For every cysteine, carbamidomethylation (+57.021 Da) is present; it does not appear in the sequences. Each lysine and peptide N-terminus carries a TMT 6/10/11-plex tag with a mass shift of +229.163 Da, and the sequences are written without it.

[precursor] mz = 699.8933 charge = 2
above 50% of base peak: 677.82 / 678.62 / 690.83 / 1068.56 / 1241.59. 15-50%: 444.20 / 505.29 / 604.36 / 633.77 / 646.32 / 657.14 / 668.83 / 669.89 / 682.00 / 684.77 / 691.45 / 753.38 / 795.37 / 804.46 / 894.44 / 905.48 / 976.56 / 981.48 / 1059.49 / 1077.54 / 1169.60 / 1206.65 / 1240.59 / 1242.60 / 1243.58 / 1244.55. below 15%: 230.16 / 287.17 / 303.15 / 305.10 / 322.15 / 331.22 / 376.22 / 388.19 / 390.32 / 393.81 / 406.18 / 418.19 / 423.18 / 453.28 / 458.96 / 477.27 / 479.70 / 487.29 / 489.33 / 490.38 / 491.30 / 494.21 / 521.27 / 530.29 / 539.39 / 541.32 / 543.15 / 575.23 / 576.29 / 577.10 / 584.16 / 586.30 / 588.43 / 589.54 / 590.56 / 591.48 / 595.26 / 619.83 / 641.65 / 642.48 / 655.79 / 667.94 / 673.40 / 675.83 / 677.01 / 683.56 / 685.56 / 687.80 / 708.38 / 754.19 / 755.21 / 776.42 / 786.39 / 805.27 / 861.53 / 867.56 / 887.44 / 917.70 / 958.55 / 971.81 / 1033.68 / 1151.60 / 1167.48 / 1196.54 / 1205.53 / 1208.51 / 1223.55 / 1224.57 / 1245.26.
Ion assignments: a(1) at 303.15; y(2)-NH3 at 305.10; y(2) at 322.15; b(1) at 331.22; a(2) at 390.32; y(3)-NH3 at 406.18; b(2) at 418.19; y(3) at 423.18; a(3) or y(4)-NH3 at 477.27; b(3)-H2O at 487.29; y(4) at 494.21; b(3) at 505.29; a(4) at 576.29; b(4)-H2O at 586.30; y(5) at 595.26; b(4) at 604.36; b(5)-H2O at 673.40; p-H2O++ at 690.83; y(6) at 708.38; a(6) at 776.42; b(6)-H2O at 786.39; y(7) at 795.37; b(6) at 804.46; b(6) iso1 at 805.27; b(7)-H2O at 887.44; y(8) at 894.44; b(7) at 905.48; b(8)-H2O at 958.55; b(8) at 976.56; y(9) at 981.48; b(9)-H2O at 1059.49; y(10) at 1068.56; b(9) at 1077.54; b(10)-H2O at 1206.65; b(10) at 1224.57
Likeliest peptide: TSSVSLTATFR (confidence 0.99)
Mods: only the fixed ones
Calculated monoisotopic mass: 1397.7717 Da
Precursor mass error: +0.2 ppm
Protein match: Zinc finger CCCH-type antiviral protein 1 (ZC3HAV1, Q7Z2W4)
Position in protein: 705-715
Taxon: Homo sapiens
Precursor neutral mass: 1397.772 Da

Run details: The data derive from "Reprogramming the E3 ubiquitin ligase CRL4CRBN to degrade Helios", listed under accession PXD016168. The sample under study is from Homo sapiens. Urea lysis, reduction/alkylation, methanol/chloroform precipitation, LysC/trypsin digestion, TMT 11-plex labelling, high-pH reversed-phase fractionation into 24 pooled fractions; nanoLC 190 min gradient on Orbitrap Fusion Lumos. Proteins were subjected to digestion with trypsin. The spectra come from Orbitrap Fusion Lumos, and fragmentation was by CID. Low-resolution MS/MS; allow 0.5 m/z on fragment masses.